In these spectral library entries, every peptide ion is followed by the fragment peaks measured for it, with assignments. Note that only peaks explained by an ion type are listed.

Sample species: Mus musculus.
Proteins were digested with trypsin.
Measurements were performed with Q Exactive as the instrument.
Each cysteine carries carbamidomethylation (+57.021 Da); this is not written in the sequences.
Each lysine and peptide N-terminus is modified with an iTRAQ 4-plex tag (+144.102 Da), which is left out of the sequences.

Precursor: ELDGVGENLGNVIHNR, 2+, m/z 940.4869
110.071 (58) = imm(H);
145.108 (53) = whole tag;
158.092 (7) = y1-NH3;
175.119 (40) = y1;
228.133 (7) = NL internal;
246.156 (55) = a1;
251.150 (15) = IH internal;
252.109 (17) = HN internal;
272.134 (16) = y2-NH3;
274.152 (84) = b1;
289.162 (20) = y2;
359.241 (7) = a2;
387.235 (36) = b2;
409.194 (32) = y3-NH3;
426.221 (34) = y3;
484.253 (10) = b3-H2O;
502.263 (100) = b3;
531.291 (23) = a4;
539.305 (20) = y4;
559.284 (82) = b4;
630.357 (31) = a5;
638.372 (12) = y5;
658.352 (29) = b5;
715.372 (14) = b6;
735.390 (7) = y6-NH3;
792.411 (8) = y7-NH3;
809.438 (38) = y7;
844.420 (13) = b7;
922.522 (20) = y8;
958.463 (10) = b8;
1019.540 (10) = y9-NH3;
1036.565 (33) = y9;
1165.612 (12) = y10;
1205.604 (13) = y11-NH3;
1222.629 (64) = y11;
1321.697 (10) = y12;
1361.689 (8) = y13-NH3;
1378.717 (57) = y13;
1493.745 (21) = y14
Match confidence: 0.99

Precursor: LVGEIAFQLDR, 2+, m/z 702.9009
101.071 (4) = imm(Q);
120.081 (20) = imm(F);
145.108 (73) = whole tag;
158.092 (12) = y1-NH3;
175.119 (92) = y1;
185.129 (4) = IA internal;
230.198 (31) = a1;
258.193 (58) = b1;
273.119 (8) = y2-NH3;
276.134 (12) = FQ internal;
286.139 (5) = VGE internal;
290.146 (4) = y2;
300.155 (9) = GEI internal;
329.266 (4) = a2;
347.171 (9) = AFQ internal;
357.177 (4) = QLD internal;
357.262 (11) = b2;
371.192 (8) = GEIA internal;
386.203 (8) = y3-NH3;
403.230 (7) = y3;
414.283 (13) = b3;
460.256 (5) = IAFQ internal;
514.261 (5) = y4-NH3;
515.331 (11) = a4;
531.289 (9) = y4;
543.326 (46) = b4;
628.414 (4) = a5;
656.411 (20) = b5;
661.329 (4) = y5-NH3;
678.358 (14) = y5;
727.447 (21) = b6;
749.394 (30) = y6;
862.479 (36) = y7;
991.522 (11) = y8;
1048.543 (85) = y9;
1147.605 (100) = y10
Match confidence: 0.95
Next best: IVGEIAFQLDR [0.05]

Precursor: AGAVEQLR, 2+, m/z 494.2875
101.071 (6) = imm(Q);
102.055 (5) = imm(E);
112.087 (8) = imm(R-NH3);
129.066 (5) = GA internal;
145.108 (38) = whole tag;
157.108 (4) = y1-H2O;
158.092 (31) = y1-NH3;
175.119 (100) = y1;
188.151 (26) = a1;
216.146 (15) = b1;
229.118 (4) = VE internal;
240.098 (8) = EQ-H2O internal;
258.108 (10) = EQ internal;
271.176 (23) = y2-NH3;
273.168 (7) = b2;
288.203 (9) = y2;
316.210 (18) = a3;
344.205 (52) = b3;
357.177 (12) = VEQ internal;
399.235 (8) = y3-NH3;
415.279 (11) = a4;
416.261 (31) = y3;
428.214 (7) = AVEQ internal;
443.274 (44) = b4;
528.277 (5) = y4-NH3;
544.320 (5) = a5;
545.304 (16) = y4;
572.317 (39) = b5;
644.373 (18) = y5;
700.375 (25) = b6;
715.410 (12) = y6;
755.406 (5) = y7-NH3;
772.431 (94) = y7
Match confidence: 0.99